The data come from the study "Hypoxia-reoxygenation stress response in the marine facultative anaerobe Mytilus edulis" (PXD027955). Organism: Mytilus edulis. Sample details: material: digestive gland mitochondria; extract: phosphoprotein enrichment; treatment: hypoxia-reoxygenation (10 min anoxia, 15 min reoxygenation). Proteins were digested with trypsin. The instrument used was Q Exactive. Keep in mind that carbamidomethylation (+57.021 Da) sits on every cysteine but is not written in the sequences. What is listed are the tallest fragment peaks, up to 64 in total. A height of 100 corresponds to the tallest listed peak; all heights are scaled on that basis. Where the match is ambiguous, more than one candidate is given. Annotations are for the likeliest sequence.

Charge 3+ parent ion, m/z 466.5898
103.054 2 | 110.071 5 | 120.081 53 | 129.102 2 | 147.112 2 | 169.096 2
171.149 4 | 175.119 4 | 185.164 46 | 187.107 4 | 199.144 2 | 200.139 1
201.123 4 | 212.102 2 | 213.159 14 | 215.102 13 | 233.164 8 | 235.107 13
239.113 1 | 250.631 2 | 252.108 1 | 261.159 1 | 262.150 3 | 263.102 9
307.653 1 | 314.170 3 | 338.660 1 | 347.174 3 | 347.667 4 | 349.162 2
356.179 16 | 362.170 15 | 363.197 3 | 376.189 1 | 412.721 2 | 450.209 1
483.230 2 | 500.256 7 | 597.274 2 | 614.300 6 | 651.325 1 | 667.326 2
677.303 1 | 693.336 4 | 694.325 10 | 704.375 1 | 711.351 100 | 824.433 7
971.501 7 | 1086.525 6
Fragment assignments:
175.119	y1
262.150	y2
363.197	y3
500.256	y4
250.631	y4(2+)
614.300	y5
307.653	y5(2+)
711.351	y6
356.179	y6(2+)
824.433	y7
412.721	y7(2+)
971.501	y8
1086.525	y9
213.159	b2
483.230	y4-NH3
597.274	y5-NH3
693.336	y6-H2O
694.325	y6-NH3
347.174	y6-H2O(2+)
347.667	y6-NH3(2+)
185.164	a2
171.149	int VV-CO
187.107	int VD-CO
199.144	int VV
212.102	int PN
215.102	int VD
233.164	int FI-CO
235.107	int DF-CO
239.113	int HT
252.108	int NH
261.159	int FI
263.102	int DF
314.170	int VVD
349.162	int PNH
362.170	int VDF
450.209	int PNHT
110.071	imm(H)
120.081	imm(F)
Candidate sequences:
* LVVDFIPNHTSR	high
Chemical formula: C63H100N18O18
Mass error: +0.9 ppm
Precursor neutral mass: 1396.748 Da